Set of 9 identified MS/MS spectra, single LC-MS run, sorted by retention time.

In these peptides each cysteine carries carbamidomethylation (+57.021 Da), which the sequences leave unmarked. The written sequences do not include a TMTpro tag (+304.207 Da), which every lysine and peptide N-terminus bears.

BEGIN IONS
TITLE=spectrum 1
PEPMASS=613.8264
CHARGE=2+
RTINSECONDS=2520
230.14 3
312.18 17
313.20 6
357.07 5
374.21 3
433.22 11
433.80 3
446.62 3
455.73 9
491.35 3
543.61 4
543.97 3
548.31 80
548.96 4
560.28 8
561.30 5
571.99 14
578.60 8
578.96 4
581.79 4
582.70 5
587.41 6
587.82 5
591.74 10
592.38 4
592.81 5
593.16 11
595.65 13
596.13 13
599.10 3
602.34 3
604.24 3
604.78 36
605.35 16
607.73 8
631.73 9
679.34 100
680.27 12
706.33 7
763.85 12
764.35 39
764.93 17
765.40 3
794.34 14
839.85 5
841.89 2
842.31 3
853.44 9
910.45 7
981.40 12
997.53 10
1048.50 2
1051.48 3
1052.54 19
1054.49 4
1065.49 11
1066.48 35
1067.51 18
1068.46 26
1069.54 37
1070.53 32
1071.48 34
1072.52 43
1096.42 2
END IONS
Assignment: QDGTFGAAR
Assignment confidence: 0.99
Precursor mass error: +0.5 ppm
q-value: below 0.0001
Residues the ladder does not order: none
Peak assignments:
- 374.21: y4
- 679.34: y7
- 794.34: y8
- 433.22: b1
- 548.31: b2
- 605.35: b3
- 706.33: b4
- 853.44: b5
- 910.45: b6
- 981.40: b7
- 1052.54: b8
- 604.24: y6-H2O
- 587.41: b3-H2O
- 604.78: precursor-H2O++
- 680.27: y7 M+1

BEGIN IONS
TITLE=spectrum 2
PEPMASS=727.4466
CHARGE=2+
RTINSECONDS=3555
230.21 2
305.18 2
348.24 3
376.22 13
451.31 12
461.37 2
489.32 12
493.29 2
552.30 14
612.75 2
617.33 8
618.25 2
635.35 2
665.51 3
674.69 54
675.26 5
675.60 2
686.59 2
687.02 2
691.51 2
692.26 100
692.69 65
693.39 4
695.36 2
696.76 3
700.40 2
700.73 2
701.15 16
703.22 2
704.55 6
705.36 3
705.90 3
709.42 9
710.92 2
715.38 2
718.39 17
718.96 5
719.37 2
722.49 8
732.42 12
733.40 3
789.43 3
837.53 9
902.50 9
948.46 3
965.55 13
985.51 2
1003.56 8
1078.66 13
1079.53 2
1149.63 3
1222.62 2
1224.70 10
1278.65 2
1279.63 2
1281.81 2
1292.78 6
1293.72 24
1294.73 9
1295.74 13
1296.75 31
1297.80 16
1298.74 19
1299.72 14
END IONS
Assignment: AIQDGLTK
Assignment confidence: 0.99
Precursor mass error: -0.7 ppm
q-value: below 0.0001
Residues the ladder does not order: none
Peak assignments:
- 451.31: y1
- 552.30: y2
- 665.51: y3
- 722.49: y4
- 837.53: y5
- 965.55: y6
- 1078.66: y7
- 376.22: b1
- 489.32: b2
- 617.33: b3
- 732.42: b4
- 789.43: b5
- 902.50: b6
- 1003.56: b7
- 948.46: y6-NH3
- 715.38: b4-NH3
- 985.51: b7-H2O
- 348.24: a1
- 461.37: a2
- 718.39: precursor-H2O++
- 618.25: b3 M+1
- 733.40: b4 M+1
- 1079.53: y7 M+1

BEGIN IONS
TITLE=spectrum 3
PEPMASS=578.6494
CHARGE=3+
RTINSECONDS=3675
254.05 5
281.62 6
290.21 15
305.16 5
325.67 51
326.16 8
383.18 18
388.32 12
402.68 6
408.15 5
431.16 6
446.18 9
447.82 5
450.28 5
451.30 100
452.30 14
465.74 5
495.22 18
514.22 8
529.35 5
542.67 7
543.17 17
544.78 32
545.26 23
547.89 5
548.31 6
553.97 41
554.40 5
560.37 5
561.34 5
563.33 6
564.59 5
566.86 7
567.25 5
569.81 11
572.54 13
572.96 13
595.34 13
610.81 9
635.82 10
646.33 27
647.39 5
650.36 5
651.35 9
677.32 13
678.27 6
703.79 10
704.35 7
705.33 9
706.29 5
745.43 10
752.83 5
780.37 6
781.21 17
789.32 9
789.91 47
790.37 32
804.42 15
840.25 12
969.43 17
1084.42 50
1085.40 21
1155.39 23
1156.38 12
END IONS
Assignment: DIDGVGQVTVDGVR
Assignment confidence: 0.90
Precursor mass error: -0.9 ppm
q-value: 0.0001
Residues the ladder does not order: D1-G4, G6-Q7, D11-V13
Peak assignments:
- 446.18: y4
- 545.26: y5
- 646.33: y6
- 745.43: y7
- 465.74: y9++
- 705.33: b4
- 804.42: b5
- 495.22: b7++
- 544.78: b8++
- 595.34: b9++
- 780.37: b13++
- 635.82: b10-H2O++
- 677.32: a4
- 572.96: precursor-H2O+++
- 647.39: y6 M+1

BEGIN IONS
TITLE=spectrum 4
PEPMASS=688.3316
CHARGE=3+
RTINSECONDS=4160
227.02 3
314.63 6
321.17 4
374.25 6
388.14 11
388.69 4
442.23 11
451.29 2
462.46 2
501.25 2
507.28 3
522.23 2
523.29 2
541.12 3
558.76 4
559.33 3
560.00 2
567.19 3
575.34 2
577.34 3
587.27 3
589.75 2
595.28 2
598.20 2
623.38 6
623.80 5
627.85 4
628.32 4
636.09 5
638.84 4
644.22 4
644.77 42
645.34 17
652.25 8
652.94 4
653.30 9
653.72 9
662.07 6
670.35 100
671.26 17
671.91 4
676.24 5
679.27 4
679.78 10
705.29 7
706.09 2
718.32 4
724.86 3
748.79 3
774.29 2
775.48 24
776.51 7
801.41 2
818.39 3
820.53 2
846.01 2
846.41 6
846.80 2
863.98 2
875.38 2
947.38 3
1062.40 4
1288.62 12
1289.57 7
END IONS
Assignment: HWFPEDEIQDTADR
Assignment confidence: 0.99
Precursor mass error: +0.6 ppm
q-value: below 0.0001
Residues the ladder does not order: P4-E5, D10-R14
Peak assignments:
- 577.34: y5
- 705.29: y6
- 818.39: y7
- 947.38: y8
- 1062.40: y9
- 1288.62: y11
- 644.77: y11++
- 718.32: y12++
- 442.23: b1
- 628.32: b2
- 775.48: b3
- 388.14: b3++
- 623.38: b7++
- 679.78: b8++
- 706.09: y6 M+1
- 776.51: b3 M+1
- 1289.57: y11 M+1

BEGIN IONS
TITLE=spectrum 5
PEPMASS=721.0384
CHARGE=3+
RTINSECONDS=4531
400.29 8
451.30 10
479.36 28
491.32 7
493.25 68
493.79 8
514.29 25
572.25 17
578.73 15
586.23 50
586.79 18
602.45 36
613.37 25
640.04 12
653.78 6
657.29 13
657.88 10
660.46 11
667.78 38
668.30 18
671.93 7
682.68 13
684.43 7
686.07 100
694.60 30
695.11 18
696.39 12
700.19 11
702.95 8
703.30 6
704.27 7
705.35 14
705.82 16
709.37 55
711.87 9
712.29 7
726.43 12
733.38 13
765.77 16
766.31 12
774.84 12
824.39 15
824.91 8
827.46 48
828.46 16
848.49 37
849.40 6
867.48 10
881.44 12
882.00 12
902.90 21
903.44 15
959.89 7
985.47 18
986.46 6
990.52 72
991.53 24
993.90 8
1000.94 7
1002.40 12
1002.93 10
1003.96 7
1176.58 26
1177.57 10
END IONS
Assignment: GEIEDHWYTLVNPQR
Assignment confidence: 0.99
Precursor mass error: +0.4 ppm
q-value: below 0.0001
Residues the ladder does not order: G1-E2, I3-E4, P13-Q14
Peak assignments:
- 400.29: y3
- 514.29: y4
- 613.37: y5
- 726.43: y6
- 827.46: y7
- 990.52: y8
- 1176.58: y9
- 657.29: y10++
- 491.32: b2
- 733.38: b4
- 848.49: b5
- 985.47: b6
- 493.25: b6++
- 586.23: b7++
- 667.78: b8++
- 774.84: b10++
- 824.39: b11++
- 881.44: b12++
- 993.90: b14++
- 705.35: a4
- 709.37: b9-H2O++ or y6-NH3
- 828.46: y7 M+1
- 849.40: b5 M+1
- 986.46: b6 M+1
- 991.53: y8 M+1
- 1177.57: y9 M+1

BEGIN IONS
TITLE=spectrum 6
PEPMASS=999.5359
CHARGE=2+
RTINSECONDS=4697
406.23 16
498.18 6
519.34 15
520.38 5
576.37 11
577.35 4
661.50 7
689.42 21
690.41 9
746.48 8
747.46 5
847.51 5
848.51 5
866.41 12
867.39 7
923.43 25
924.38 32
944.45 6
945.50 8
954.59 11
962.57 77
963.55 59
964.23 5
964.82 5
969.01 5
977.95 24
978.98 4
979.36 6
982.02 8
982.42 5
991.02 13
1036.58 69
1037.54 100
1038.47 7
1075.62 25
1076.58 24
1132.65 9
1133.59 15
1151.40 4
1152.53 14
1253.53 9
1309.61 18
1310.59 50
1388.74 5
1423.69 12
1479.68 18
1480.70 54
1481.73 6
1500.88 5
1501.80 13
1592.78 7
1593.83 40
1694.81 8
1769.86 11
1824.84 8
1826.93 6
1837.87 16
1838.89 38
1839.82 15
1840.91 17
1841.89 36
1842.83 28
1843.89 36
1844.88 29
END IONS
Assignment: TIGLGTDIGPTGICYR
Assignment confidence: 0.99
Precursor mass error: -0.2 ppm
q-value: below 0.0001
Residues the ladder does not order: P10-I13, C14-R16
Peak assignments:
- 498.18: y3
- 866.41: y7
- 923.43: y8
- 1036.58: y9
- 1151.40: y10
- 1309.61: y12
- 1479.68: y14
- 1592.78: y15
- 406.23: b1
- 519.34: b2
- 576.37: b3
- 689.42: b4
- 746.48: b5
- 847.51: b6
- 962.57: b7
- 1075.62: b8
- 1132.65: b9
- 1500.88: b13
- 1133.59: y10-H2O
- 944.45: b7-H2O
- 945.50: b7-NH3
- 661.50: a4
- 520.38: b2 M+1
- 577.35: b3 M+1
- 690.41: b4 M+1
- 867.39: y7 M+1
- 963.55: b7 M+1

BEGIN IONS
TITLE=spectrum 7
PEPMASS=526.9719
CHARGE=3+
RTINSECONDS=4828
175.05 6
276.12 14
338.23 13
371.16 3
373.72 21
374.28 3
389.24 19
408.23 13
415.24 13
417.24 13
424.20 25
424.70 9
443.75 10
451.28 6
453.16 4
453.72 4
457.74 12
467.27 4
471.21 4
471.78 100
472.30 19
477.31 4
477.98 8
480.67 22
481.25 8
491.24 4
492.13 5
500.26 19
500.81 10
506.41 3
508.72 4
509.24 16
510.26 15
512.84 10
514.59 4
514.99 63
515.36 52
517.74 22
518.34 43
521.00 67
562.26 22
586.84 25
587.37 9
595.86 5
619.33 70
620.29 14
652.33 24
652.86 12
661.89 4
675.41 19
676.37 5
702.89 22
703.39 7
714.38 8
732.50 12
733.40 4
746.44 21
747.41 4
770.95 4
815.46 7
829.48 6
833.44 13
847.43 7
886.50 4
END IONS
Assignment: AADLATLTEITR
Assignment confidence: 0.99
Precursor mass error: -0.7 ppm
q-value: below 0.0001
Residues the ladder does not order: A1-D3
Peak assignments:
- 175.05: y1
- 276.12: y2
- 389.24: y3
- 518.34: y4
- 619.33: y5
- 732.50: y6
- 833.44: y7
- 417.24: y7++
- 509.24: y9++
- 562.26: b3
- 675.41: b4
- 746.44: b5
- 847.43: b6
- 424.20: b6++
- 480.67: b7++
- 595.86: b9++
- 652.33: b10++
- 702.89: b11++
- 371.16: y3-H2O
- 714.38: y6-H2O
- 815.46: y7-H2O
- 408.23: y7-H2O++
- 886.50: y8-H2O
- 443.75: y8-H2O++
- 829.48: b6-H2O
- 415.24: b6-H2O++
- 471.78: b7-H2O++
- 586.84: b9-H2O++
- 500.26: y4-H2O or y9-H2O++
- 521.00: precursor-H2O+++
- 620.29: y5 M+1
- 676.37: b4 M+1
- 733.40: y6 M+1
- 747.41: b5 M+1

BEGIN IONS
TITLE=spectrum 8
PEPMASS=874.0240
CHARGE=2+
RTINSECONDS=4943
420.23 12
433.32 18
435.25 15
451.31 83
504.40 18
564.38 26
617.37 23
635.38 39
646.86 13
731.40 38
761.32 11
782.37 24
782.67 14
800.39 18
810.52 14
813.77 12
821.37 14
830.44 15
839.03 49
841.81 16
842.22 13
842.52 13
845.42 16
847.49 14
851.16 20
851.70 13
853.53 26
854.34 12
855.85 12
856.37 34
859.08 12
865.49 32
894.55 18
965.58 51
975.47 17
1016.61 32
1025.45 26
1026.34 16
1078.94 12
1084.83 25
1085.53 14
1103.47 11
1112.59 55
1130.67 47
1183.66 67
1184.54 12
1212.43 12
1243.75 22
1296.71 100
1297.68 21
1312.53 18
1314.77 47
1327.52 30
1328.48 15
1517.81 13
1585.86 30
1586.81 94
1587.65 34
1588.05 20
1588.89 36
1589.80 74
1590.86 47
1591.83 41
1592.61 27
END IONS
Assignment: QALNYAFAIK
Assignment confidence: 0.99
Precursor mass error: +0.5 ppm
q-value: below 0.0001
Residues the ladder does not order: none
Peak assignments:
- 451.31: y1
- 564.38: y2
- 635.38: y3
- 782.37: y4
- 853.53: y5
- 1016.61: y6
- 1130.67: y7
- 1243.75: y8
- 1314.77: y9
- 504.40: b2
- 617.37: b3
- 731.40: b4
- 894.55: b5
- 965.58: b6
- 1112.59: b7
- 1183.66: b8
- 1296.71: b9
- 433.32: b1 or y1-H2O
- 865.49: precursor-H2O++
- 854.34: y5 M+1
- 1184.54: b8 M+1
- 1297.68: b9 M+1

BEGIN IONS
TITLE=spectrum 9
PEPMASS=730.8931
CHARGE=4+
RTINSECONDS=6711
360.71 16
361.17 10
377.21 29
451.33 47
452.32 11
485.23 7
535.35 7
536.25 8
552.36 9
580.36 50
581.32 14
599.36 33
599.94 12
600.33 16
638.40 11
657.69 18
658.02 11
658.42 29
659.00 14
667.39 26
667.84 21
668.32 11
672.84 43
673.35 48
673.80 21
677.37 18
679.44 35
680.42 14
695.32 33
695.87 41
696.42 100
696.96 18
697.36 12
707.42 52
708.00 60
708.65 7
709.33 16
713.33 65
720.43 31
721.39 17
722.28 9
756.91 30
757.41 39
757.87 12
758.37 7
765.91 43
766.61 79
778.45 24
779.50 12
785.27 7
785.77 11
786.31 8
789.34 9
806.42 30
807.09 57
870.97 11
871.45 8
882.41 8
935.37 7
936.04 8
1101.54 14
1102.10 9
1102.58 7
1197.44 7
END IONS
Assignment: DFAPFWEFVSGPLAAGGFPATK
Assignment confidence: 0.90
Precursor mass error: -0.8 ppm
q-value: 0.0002
Residues the ladder does not order: D1-A3, P4-F5, W6-E7, V9-S10, P12-A14, A15-F18, P19-A20
Peak assignments:
- 451.33: y1
- 552.36: y2
- 720.43: y4
- 360.71: y4++
- 667.39: y11++
- 695.87: y12++
- 789.34: y14++
- 638.40: b3
- 882.41: b5
- 1197.44: b7
- 935.37: b14++
- 1101.54: b18++
- 535.35: y2-NH3
- 785.27: b11-H2O++
- 452.32: y1 M+1
- 721.39: y4 M+1

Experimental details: This sample is of Streptomyces formicae origin. Conditions of this sample: material: whole-cell biomass; medium: SFM agar; time: 5 days growth. For digestion, trypsin was used. Fragmentation by CID; spectra measured on Orbitrap Eclipse. Fragment m/z values are accurate only to about 0.5.